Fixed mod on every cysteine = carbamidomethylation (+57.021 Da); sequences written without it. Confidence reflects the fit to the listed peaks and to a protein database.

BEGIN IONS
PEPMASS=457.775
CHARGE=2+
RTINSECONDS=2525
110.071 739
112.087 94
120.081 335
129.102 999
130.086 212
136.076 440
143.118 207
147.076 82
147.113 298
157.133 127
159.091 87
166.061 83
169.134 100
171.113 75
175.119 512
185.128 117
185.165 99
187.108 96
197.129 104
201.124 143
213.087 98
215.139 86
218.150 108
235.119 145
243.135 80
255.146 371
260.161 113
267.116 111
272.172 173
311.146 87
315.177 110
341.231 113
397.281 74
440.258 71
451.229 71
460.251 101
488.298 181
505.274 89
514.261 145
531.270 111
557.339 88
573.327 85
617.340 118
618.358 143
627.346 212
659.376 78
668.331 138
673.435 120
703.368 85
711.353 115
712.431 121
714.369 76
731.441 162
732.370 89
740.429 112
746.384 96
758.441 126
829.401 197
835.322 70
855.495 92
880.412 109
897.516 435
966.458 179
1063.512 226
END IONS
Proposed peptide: RVEELIR
Posterior probability: 75%
Other contenders: something unlisted (prob. 25%)
Fragment matches: y1 +R at 175.119 | y5 at 659.376 | y6 +V at 758.441 | b4 at 514.261 | b5 +L at 627.346 | b6 +I at 740.429 | a6 at 712.431 | immonium R-NH3 at 112.087

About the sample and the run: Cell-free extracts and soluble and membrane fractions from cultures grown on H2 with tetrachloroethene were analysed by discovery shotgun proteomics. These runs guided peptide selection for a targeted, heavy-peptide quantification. enzyme=trypsin. The measurements were made on Orbitrap Exploris 480.